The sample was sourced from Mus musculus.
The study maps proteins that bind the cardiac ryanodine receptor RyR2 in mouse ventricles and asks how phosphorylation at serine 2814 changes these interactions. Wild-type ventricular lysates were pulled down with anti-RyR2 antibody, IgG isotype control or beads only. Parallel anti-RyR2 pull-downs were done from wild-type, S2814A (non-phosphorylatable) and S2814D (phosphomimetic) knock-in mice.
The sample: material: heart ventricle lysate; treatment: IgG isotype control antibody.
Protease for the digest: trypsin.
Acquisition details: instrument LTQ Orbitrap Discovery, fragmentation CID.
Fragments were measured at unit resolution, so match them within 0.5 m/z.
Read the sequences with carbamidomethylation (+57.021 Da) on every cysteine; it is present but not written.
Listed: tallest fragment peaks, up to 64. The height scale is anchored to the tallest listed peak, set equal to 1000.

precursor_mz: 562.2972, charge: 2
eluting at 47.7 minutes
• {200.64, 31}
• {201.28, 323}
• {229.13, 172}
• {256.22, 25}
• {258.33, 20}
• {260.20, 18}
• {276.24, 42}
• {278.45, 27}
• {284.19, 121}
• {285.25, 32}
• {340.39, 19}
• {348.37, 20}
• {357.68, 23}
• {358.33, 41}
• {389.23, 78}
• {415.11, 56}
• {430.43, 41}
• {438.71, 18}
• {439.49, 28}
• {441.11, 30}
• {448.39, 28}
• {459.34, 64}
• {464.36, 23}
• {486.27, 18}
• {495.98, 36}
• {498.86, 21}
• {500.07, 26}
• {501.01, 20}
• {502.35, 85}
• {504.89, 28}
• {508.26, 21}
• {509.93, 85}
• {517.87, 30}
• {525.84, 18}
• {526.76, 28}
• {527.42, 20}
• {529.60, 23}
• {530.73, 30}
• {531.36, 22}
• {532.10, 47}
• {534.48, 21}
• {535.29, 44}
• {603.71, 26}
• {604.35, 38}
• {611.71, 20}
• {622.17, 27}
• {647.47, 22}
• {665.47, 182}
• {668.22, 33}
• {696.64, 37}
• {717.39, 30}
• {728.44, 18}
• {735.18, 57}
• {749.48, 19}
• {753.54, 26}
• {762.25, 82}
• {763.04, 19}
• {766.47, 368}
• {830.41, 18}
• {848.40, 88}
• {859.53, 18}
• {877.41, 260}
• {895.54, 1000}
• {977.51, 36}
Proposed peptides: {"DIETYLLEK": "high, 99%"}
Monoisotopic mass: 1122.5809 Da | Mass error: -0.9 ppm | Share of listed intensity explained: 66%
Identified fragments:
- y7, 895.54
- y6, 766.47
- a2, 201.28
- y7-H2O, 877.41
- y5, 665.47
- b2, 229.13
- b7, 848.40
- y4, 502.35
- y3, 389.23
- b4, 459.34
- y2, 276.24
- b3, 358.33
- b5-H2O, 604.35
- b8, 977.51
- b6-H2O, 717.39
- y8 2+, 504.89
- y5-H2O, 647.47